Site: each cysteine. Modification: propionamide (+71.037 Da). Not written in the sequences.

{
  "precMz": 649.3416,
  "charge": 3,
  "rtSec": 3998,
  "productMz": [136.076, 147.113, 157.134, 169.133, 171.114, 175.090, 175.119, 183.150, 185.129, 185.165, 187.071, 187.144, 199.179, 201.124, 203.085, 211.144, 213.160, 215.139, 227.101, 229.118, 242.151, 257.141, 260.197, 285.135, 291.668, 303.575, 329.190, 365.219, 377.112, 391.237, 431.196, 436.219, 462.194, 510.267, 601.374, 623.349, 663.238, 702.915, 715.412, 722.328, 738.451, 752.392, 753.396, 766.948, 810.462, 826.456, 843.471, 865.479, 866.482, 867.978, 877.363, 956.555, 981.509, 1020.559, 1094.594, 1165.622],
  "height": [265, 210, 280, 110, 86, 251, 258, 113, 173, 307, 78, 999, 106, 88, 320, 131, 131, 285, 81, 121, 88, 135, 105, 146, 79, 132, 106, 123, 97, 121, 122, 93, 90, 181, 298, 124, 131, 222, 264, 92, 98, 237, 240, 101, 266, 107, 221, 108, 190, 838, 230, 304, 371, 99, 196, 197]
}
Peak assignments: 147.113 = y_1, 187.144 = a_2, 215.139 = b_2, 260.197 = y_2, 377.112 = internal NM[+15.9949]D, 391.237 = y_3, 601.374 = y_5, 715.412 = y_6, 826.456 = y_7-NH3, 843.471 = y_7, 877.363 = b_8, 956.555 = y_8
Candidate sequences:
1) TISAQNM[+15.9949]DILQNPLMIK (confident, 99%)
PTMs: oxidation on M7
Chemical formula: C83H144N22O27S2
Mass error: +0.9 ppm
Share of listed intensity explained: 30%
Bond coverage: 9 of 16
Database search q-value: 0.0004
Precursor neutral mass: 1945.003 Da
Stretches of unproven order: T1-I2, S3-D8, P13-L14

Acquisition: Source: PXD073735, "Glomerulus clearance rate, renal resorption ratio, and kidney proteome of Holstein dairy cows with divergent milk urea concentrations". The specimen is from Bos taurus. Protein digestion was performed with trypsin. These spectra were measured on Q Exactive HF.